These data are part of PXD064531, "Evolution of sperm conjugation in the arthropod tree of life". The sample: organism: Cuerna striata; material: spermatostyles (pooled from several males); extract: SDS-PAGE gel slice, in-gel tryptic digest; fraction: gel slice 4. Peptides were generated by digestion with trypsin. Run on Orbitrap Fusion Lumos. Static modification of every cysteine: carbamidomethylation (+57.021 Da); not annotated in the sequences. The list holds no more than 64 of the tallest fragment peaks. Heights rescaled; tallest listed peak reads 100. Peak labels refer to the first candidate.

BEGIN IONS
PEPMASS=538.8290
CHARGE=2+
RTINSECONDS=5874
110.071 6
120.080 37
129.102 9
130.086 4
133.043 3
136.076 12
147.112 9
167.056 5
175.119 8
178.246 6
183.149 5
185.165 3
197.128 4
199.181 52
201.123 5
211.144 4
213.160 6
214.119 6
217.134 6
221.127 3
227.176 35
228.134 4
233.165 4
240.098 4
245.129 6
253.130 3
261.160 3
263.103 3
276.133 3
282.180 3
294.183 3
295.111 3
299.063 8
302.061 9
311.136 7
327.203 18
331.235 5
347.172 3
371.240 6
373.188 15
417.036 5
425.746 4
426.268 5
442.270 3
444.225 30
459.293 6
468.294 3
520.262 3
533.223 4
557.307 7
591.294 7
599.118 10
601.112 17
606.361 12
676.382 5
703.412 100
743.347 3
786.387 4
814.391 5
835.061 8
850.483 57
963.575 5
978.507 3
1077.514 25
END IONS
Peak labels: y1 147.112; y3 331.235; y4 459.293; y5 606.361; y6 703.412; y7 850.483; y7^2 425.746; y8 963.575; b2 227.176; y1-18 129.102; y1-17 130.086; y4-17 442.270; a2 199.181; int(FP-28) 217.134; int(LF-28) 233.165; int(FP) 245.129; int(LF) 261.160; int(FQ) 276.133; int(FQA) 347.172; int(PFQ) 373.188; int(PFQA) 444.225; int(PFQAI) 557.307; immonium F 120.080
Likeliest peptide: LLFPFQAIK
Probability: 0.99
PTMs: none
Explained intensity: 62%
Bonds covered: 7 of 8
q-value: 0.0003
Protein match: Uncharacterized protein (g.10809, A0A1B6GUD9)
Position in protein: 18-26
Neutral mass: 1075.643 Da
Order not fixed by the main ion series: A7-I8